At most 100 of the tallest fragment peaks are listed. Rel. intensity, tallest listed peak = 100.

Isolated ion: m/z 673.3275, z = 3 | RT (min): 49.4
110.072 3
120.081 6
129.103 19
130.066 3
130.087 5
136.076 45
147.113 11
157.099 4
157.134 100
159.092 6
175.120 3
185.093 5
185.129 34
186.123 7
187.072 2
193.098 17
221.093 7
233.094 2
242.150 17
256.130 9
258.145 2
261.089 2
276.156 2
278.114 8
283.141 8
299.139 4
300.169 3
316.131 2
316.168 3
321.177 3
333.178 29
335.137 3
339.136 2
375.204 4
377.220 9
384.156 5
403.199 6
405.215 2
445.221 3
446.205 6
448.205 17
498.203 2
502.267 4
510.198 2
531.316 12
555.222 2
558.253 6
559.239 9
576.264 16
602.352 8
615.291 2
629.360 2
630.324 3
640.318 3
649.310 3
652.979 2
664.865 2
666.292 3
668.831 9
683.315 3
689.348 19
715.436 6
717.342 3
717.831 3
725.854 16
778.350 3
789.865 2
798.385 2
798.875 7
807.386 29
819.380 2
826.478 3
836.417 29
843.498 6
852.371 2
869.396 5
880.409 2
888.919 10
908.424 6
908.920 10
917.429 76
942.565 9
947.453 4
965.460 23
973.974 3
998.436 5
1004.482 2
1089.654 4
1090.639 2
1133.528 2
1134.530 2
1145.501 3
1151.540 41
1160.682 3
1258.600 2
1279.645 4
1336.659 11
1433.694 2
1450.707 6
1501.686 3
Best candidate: ALGYYNGKWEFLQDGEK (0.99)
Elemental formula: C94H132N22O28
Monoisotopic mass: 2016.9581 Da
Bonds covered: 16 of 16
Source protein: ADP-ribosylhydrolase ARH1 (ADPRH, P54922)
Species: Homo sapiens
Observed mass: 2016.961 Da
Peak annotations: 147.113 = y1, 276.156 = y2, 333.178 = y3, 448.205 = y4, 576.264 = y5, 689.348 = y6, 836.417 = y7, 965.460 = y8, 1151.540 = y9, 1279.645 = y10, 640.318 = y10++, 1336.659 = y11, 668.831 = y11++, 1450.707 = y12, 725.854 = y12++, 807.386 = y13++, 888.919 = y14++, 917.429 = y15++, 973.974 = y16++, 185.129 = b2, 242.150 = b3, 405.215 = b4, 129.103 = y1-H2O, 130.087 = y1-NH3, 258.145 = y2-H2O, 558.253 = y5-H2O, 559.239 = y5-NH3, 947.453 = y8-H2O, 1133.528 = y9-H2O, 717.342 = y12-NH3++, 798.385 = y13-H2O++, 798.875 = y13-NH3++, 880.409 = y14-NH3++, 908.424 = y15-H2O++, 908.920 = y15-NH3++, 157.134 = a2, 377.220 = a4, 186.123 = internal-GK, 187.072 = internal-GE, 193.098 = internal-GY-CO, 221.093 = internal-GY, 278.114 = internal-YN, 300.169 = internal-NGK, 316.131 = internal-WE, 335.137 = internal-YNG, 384.156 = internal-GYY, 498.203 = internal-GYYN, 120.081 = immonium F, 136.076 = immonium Y, 159.092 = immonium W, 1134.530 = y9-H2O 13C

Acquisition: Sampled organism(s): Homo sapiens. Frag. method: HCD.